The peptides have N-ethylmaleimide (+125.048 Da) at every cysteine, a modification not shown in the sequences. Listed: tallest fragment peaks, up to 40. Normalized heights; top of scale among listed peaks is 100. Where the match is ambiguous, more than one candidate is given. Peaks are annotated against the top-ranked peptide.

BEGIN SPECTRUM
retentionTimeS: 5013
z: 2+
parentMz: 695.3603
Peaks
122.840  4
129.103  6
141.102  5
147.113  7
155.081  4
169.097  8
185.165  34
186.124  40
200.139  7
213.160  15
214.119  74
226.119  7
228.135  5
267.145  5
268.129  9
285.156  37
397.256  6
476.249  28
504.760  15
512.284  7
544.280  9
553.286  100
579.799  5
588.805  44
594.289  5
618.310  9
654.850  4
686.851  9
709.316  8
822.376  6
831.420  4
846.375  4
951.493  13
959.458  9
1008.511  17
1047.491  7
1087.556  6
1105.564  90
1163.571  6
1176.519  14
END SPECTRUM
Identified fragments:
y1	147.113
y3	397.256
y4	512.284
y9	951.493
y9(2+)	476.249
y10	1008.511
y10(2+)	504.760
y11	1105.564
y11(2+)	553.286
y12(2+)	588.805
b2	214.119
b3	285.156
y1-H2O	129.103
y11-H2O	1087.556
y11-H2O(2+)	544.280
y12-H2O(2+)	579.799
b3-H2O	267.145
b3-NH3	268.129
a2	186.124
prec-NH3(2+)	686.851
AP-CO internal	141.102
PG internal	155.081
AP internal	169.097
APG internal	226.119
GGL internal	228.135
Top hit: NVAPGPGGLDDHLK
Conf.: almost certain
Modifications: none
Chemical formula: C60H96N18O20
Calculated mass: 1388.7048 Da
Error: +0.9 ppm
Backbone bonds with an ion: 7 of 13
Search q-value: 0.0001
Protein match: Coatomer subunit alpha (alphaCOP, O77285)
Position in protein: 171-184
Organism: Drosophila melanogaster
Residues the ladder does not order: N1-V2, P6-D10, H12-L13

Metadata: The sample derives from Drosophila melanogaster. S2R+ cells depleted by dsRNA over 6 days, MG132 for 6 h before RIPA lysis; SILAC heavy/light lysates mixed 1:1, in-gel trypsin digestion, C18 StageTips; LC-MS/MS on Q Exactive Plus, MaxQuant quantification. Recorded for this sample: strain: S2R+; material: cells; genotype: control knockdown (lacZ dsRNA). Digestion of the proteins employed trypsin. The peptide ions were fragmented by HCD; the mass spectrometer was Q Exactive Plus.